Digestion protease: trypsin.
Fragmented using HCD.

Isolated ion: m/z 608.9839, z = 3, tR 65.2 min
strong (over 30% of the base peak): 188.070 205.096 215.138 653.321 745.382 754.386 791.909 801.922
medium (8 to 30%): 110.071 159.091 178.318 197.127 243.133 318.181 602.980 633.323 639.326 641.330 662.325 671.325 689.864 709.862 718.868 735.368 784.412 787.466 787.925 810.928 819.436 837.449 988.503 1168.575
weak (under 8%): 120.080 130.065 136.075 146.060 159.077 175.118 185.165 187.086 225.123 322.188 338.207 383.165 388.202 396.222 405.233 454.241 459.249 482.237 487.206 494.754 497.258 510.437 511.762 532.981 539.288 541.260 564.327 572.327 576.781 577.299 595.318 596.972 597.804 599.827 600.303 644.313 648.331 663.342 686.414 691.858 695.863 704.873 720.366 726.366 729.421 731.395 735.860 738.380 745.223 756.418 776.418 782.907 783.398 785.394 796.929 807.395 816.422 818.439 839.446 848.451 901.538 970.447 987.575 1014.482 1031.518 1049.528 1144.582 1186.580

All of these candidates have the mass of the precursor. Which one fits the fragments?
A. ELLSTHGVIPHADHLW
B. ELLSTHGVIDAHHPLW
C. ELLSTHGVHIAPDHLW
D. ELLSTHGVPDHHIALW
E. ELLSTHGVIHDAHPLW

D

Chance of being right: 99%
Ions assigned: 745.382: b14-H2O^2+, 205.096: y1, 801.922: b15-H2O^2+, 653.321: b12-H2O^2+, 754.386: b14^2+, 215.138: a2, 791.909: y14^2+, 709.862: b13-H2O^2+, 810.928: b15^2+, 318.181: y2, 159.091: Imm-W, 110.071: Imm-H, 662.325: b12^2+, 819.436: b8-H2O, 735.368: y13^2+, 988.503: y8, 1168.575: b11-H2O, 602.980: precursor-H2O^3+, 243.133: b2, 718.868: b13^2+, 197.127: VP internal, 671.325: PDHHIA internal, 641.330: y11^2+, 837.449: b8, 494.754: y8^2+, 1031.518: b10-H2O, 720.366: b7-H2O, 225.123: b2-H2O, 1186.580: b11, 782.907: y14-H2O^2+, 691.858: y12^2+, 1049.528: b10, 663.342: b6-H2O, 338.207: b3-H2O, 487.206: PDHH internal, 776.418: y6, 383.165: STHG internal, 848.451: y15^2+, 459.249: HHIA internal, 1144.582: y10, 839.446: y15-H2O^2+, 738.380: b7, 322.188: HIA internal, 187.086: y1-H2O, 726.366: y13-H2O^2+